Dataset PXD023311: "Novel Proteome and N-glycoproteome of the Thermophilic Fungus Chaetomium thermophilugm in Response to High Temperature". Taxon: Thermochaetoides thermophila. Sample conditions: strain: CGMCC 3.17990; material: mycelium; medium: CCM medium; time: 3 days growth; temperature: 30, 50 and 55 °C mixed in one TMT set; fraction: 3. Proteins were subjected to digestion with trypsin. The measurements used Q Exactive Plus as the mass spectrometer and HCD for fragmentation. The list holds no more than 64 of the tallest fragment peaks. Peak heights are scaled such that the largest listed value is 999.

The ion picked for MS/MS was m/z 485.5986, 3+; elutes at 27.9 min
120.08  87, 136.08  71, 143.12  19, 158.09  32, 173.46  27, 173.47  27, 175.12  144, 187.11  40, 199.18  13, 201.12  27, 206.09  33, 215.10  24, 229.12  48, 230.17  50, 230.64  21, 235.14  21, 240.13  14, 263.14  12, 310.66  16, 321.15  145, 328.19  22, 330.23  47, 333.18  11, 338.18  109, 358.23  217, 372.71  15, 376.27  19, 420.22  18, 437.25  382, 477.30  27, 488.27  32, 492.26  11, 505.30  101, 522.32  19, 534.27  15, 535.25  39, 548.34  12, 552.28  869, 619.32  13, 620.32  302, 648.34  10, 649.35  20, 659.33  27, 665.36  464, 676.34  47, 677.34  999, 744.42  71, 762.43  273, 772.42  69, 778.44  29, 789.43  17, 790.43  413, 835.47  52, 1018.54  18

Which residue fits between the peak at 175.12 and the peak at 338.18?
Measured gap 163.06 versus residue mass 163.06: a match to tyrosine (Y).

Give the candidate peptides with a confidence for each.
(+229.16)-QFN(+0.98)GLIDVYR
Estimated confidence: 0.99
Not ruled out: none in contention

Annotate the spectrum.
677.34  b4
552.28  y4
665.36  y5
790.43  b5
437.25  y3
620.32  b3
762.43  a5
358.23  b1
321.15  y2-NH3
175.12  y1
338.18  y2
505.30  b2
120.08  imm. F
136.08  imm. Y
772.42  b5-H2O
835.47  y7
230.17  cleaved tag
229.12  internal-ID
330.23  a1
187.11  internal-DV-CO
535.25  y4-NH3
158.09  y1-NH3
488.27  b2-NH3
778.44  y6
659.33  b4-H2O
201.12  internal-ID-CO
477.30  a2
215.10  internal-DV
328.19  internal-IDV
235.14  internal-VY-CO
649.35  a4
420.22  y3-NH3
1018.54  b7
534.27  y4-H2O
263.14  internal-VY
333.18  y5^2+
648.34  y5-NH3